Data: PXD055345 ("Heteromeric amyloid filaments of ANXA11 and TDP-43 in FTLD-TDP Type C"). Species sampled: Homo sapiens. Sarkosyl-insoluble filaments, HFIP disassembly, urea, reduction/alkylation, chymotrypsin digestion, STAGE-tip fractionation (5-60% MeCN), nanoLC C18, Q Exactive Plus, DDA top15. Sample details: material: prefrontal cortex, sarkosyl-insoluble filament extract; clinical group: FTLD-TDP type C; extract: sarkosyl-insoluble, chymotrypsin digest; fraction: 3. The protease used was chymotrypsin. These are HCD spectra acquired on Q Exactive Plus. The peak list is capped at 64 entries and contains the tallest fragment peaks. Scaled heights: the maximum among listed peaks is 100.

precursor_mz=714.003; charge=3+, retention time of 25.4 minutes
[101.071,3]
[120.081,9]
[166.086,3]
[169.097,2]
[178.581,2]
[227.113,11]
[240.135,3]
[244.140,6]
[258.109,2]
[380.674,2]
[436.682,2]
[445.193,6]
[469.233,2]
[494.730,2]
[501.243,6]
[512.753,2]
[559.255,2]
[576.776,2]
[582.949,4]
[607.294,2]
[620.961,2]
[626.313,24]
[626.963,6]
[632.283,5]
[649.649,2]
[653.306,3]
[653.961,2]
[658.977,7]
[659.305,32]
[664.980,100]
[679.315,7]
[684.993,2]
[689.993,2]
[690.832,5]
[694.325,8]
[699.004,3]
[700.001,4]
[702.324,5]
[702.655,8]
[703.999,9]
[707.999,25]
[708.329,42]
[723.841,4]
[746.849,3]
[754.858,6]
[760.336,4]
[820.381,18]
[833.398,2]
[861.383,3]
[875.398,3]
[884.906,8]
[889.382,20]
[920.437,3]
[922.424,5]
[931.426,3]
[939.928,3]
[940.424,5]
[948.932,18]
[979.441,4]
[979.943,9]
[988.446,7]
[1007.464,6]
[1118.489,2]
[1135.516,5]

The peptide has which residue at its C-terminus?
Phenylalanine, i.e. F.

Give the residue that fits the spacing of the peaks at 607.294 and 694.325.
Spacing 87.031 -> serine (S), residue mass 87.032.

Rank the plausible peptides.
- SRQEMQEVQSSRSGRGGNF (0.99)

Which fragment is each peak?
166.086 y1, 607.294 y6, 694.325 y7, 469.233 y9++, 512.753 y10++, 576.776 y11++, 626.313 y12++, 690.832 y13++, 754.858 y14++, 820.381 y15++, 884.906 y16++, 948.932 y17++, 684.993 y18+++, 244.140 b2, 501.243 b4, 632.283 b5, 760.336 b6, 380.674 b6++, 889.382 b7, 445.193 b7++, 988.446 b8, 494.730 b8++, 723.841 b12++, 833.398 y8-NH3, 920.437 y9-NH3, 1007.464 y10-NH3, 1135.516 y11-NH3, 939.928 y17-H2O++, 940.424 y17-NH3++, 227.113 b2-NH3, 436.682 b7-NH3++, 922.424 b17-NH3++, 979.441 b18-NH3++, 861.383 a7, 707.999 p-H2O+++, 708.329 p-NH3+++, 258.109 internal QE, 101.071 imm. Q, 120.081 imm. F, 979.943 b18-NH3++ 13C